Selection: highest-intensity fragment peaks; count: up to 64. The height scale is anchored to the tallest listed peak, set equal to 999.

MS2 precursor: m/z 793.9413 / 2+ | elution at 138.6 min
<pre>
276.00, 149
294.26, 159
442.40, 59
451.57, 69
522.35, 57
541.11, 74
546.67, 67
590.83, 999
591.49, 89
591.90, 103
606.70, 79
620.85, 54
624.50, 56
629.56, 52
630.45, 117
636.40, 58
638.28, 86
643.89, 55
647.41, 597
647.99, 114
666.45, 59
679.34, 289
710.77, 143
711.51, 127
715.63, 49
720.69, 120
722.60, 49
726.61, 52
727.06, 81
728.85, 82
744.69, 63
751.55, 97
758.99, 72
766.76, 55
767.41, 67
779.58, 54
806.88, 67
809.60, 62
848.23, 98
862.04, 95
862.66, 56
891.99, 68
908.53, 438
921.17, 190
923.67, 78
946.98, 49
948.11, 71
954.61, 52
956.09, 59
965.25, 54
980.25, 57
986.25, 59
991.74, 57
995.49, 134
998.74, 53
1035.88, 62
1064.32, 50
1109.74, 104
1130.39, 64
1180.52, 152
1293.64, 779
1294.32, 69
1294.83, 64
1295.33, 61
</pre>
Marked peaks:
294.26  y2 +QF
679.34  y6
809.60  b4
908.53  b5 +V
995.49  b6 +S
1109.74  b7 +N
1180.52  b8 +A
1293.64  b9 +I
276.00  y2-H2O
Top hit: (tmtpro)-YDLLVSNAIQF (confident, 99%)
Chemical formula: C68[13C]7H116N14[15N]2O21; Theoretical neutral mass: 1585.8676 Da; Protein match: Exportin-2 (Cse1l, Q9ERK4); Specificity: one end was not made by the enzyme

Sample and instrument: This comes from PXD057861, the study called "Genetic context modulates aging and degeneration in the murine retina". Sample source (organism): Mus musculus. Conditions of this sample: material: retina; mixed conditions: nine mouse strains at 4, 12 and 18 months, both sexes, plus pooled carrier channel. The peptides come from proteins digested with trypsin. Peptides were fragmented with CID and the spectra were recorded on Orbitrap Eclipse. Fragment masses are of low resolution, good to about 0.5 m/z.